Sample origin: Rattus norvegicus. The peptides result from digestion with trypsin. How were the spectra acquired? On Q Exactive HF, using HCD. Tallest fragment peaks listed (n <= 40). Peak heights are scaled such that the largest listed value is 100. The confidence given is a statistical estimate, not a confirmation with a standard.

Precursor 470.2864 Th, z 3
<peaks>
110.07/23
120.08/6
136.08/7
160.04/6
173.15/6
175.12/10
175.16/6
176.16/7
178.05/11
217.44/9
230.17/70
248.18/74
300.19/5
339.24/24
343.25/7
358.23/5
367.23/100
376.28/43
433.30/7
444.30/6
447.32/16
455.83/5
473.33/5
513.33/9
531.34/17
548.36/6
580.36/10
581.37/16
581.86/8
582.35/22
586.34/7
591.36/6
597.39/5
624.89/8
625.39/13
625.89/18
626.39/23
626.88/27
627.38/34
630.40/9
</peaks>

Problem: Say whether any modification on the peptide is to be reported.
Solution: Yes, the peptide bears a TMT 6/10/11-plex tag on the N-terminus and a TMT 6/10/11-plex tag on K10.

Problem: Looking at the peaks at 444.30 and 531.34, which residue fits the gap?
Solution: Spacing 87.04 -> serine (S), residue mass 87.03.

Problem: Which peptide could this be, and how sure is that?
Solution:
* [+229.1629]-TISVSGSTAK[+229.1629] [firm]

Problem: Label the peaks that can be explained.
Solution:
| m/z | ion |
|---|---|
| 230.17 | whole tag |
| 376.28 | y1 |
| 444.30 | b2 |
| 447.32 | y2 |
| 513.33 | b3-H2O |
| 531.34 | b3 |
| 548.36 | y3 |
| 630.40 | b4 |